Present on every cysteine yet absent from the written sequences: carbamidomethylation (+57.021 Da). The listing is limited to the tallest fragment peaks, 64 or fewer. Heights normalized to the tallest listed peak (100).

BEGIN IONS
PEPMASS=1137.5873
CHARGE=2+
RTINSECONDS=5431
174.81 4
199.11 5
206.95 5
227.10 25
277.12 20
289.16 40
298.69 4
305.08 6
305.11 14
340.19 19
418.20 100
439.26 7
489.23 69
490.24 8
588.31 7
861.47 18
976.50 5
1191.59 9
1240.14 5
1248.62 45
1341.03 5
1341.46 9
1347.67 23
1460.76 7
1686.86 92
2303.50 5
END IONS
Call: (fo)-IFEAVPELVGGSADLTGSNLTR - 0.40
Neutral mass: 2273.160 Da
Explained peaks: internal PE-CO 199.11 | internal PE 227.10 | internal FE 277.12 | b2+ 289.16 | internal PEL 340.19 | b3+ 418.20 | internal VPEL 439.26 | b4+ 489.23 | b5+ 588.31 | y8+ 861.47 | y9+ 976.50 | y12+ 1191.59 | y13+ 1248.62 | y14+ 1347.67 | y15+ 1460.76 | y17+ 1686.86

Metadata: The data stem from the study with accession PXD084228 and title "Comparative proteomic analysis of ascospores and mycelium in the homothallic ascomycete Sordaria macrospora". This one is from Sordaria macrospora. Recorded for this sample: genotype: wild type; medium: SWG medium. The digest was prepared with trypsin. The instrument in this experiment was Q Exactive HF; ions were fragmented by HCD.